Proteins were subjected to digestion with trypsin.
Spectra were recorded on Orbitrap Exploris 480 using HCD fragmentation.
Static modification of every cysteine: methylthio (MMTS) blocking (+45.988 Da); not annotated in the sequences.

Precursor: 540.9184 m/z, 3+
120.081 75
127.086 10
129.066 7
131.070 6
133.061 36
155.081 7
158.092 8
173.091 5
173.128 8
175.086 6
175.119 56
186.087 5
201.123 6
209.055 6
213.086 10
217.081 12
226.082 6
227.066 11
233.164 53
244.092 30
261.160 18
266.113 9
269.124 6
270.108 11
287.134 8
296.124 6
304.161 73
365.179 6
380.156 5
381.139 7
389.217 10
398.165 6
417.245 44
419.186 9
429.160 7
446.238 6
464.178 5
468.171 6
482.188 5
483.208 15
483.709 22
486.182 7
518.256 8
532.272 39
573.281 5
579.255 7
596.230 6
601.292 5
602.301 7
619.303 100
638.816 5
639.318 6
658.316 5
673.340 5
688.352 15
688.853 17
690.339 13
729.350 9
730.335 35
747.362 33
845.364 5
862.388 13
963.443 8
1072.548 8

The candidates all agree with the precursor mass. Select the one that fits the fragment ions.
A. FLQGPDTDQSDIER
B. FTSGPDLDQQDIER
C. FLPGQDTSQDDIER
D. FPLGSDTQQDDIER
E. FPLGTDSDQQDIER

The answer is A. Matched b and y ions per candidate: 12 for A, 4 for B, 8 for C, 4 for D and 4 for E.

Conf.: 99%
Annotated peaks: y5 = 619.303; immonium F = 120.081; y2 = 304.161; y1 = 175.119; a2 = 233.164; y3 = 417.245; y4 = 532.272; y6-NH3 = 730.335; y6 = 747.362; DQ internal = 244.092; b2 = 261.160; y7 = 862.388; DT internal = 217.081; GPD internal = 270.108; PD internal = 213.086; b3 = 389.217; GP-CO internal = 127.086; y6-H2O = 729.350; y1-NH3 = 158.092; y8 = 963.443; y2-NH3 = 287.134; GP internal = 155.081; PDTD internal = 429.160; y10-H2O++ = 579.255; y6-H2O++ = 365.179; QGPD internal = 398.165; b4 = 446.238; y5-H2O = 601.292; y7-NH3 = 845.364; QG internal = 186.087; b6 = 658.316